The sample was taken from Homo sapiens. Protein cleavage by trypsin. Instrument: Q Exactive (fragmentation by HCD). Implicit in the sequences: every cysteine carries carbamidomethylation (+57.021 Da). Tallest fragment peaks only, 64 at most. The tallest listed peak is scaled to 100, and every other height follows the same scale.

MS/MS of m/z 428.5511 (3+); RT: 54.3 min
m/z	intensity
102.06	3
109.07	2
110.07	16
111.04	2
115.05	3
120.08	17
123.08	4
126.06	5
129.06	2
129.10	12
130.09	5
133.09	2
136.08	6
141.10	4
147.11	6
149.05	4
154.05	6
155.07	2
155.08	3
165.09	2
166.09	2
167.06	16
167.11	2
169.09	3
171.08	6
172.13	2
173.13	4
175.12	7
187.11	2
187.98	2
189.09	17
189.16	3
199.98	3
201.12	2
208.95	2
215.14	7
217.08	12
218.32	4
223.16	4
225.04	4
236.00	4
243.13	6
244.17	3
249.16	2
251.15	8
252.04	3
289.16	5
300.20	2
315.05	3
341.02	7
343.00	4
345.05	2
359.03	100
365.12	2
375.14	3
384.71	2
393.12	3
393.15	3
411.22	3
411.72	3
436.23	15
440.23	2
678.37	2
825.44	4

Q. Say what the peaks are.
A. 175.12 -> y(1) +R | 289.16 -> y(2) +N | 436.23 -> y(3) +F | 678.37 -> y(4) +K[+114.0429] | 825.44 -> y(5) +F | 217.08 -> b(2) +SE | 189.09 -> a(2) | 102.06 -> imm. E | 120.08 -> imm. F

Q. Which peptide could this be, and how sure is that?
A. SELEFK[+114.0429]FNR (confidence 99%)